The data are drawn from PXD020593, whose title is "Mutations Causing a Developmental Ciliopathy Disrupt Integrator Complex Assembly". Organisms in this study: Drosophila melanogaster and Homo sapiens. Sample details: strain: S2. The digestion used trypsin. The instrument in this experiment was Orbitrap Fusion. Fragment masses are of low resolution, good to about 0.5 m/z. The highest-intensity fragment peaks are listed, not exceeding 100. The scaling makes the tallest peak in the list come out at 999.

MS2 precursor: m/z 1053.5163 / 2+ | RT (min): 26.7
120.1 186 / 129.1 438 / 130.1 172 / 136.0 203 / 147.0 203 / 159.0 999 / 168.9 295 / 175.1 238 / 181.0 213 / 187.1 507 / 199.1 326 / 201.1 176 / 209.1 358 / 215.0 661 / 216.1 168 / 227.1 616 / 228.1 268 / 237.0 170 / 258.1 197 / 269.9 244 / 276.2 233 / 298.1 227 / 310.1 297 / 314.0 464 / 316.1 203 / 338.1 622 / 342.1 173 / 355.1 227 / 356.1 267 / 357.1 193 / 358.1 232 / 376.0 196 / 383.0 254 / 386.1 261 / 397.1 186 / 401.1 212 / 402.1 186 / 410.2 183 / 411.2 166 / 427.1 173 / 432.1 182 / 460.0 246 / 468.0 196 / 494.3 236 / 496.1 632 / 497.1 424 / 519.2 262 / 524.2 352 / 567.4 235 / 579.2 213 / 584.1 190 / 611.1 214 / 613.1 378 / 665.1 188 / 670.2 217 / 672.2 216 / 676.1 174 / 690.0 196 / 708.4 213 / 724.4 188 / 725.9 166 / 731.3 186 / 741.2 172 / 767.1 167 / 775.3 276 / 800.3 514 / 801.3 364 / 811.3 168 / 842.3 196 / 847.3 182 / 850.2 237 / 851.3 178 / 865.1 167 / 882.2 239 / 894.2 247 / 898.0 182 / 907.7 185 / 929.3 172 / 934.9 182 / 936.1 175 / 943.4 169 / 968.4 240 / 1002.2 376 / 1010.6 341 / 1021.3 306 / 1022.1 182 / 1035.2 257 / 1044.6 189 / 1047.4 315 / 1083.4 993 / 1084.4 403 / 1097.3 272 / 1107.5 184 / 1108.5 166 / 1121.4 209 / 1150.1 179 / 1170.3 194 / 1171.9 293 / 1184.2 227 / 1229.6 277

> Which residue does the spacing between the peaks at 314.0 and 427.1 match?
gap=113.1; residue=leucine or isoleucine (L/I); residue mass=113.1

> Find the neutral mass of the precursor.
Take the m/z, subtract 1.00728, multiply what remains by 2, and you get 2105.018 Da.

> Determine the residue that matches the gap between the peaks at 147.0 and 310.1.
The gap equals 163.1 and corresponds to tyrosine (Y), which has a residue mass of 163.1.

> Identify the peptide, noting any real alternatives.
#1 TIVITC[Carbamidomethyl]SFTPGSC[Carbamidomethyl]SLTAYK	99%

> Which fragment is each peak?
147.0 → y1
310.1 → y2
842.3 → y7
929.3 → y8
1083.4 → y10
215.0 → b2
314.0 → b3
427.1 → b4
775.3 → b7
129.1 → y1-H2O
670.2 → b6-H2O
187.1 → a2
1044.6 → p-H2O 2+
120.1 → Imm-F
136.0 → Imm-Y
1084.4 → y10 13C

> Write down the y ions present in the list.
y1, y2, y7, y8 and y10.

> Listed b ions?
b2, b3, b4 and b7.

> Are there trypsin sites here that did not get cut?
No site was missed.

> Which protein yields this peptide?
Pre-mRNA-processing-splicing factor 8 (Prp8, A1Z8U0, Drosophila melanogaster), residues 2271 to 2289.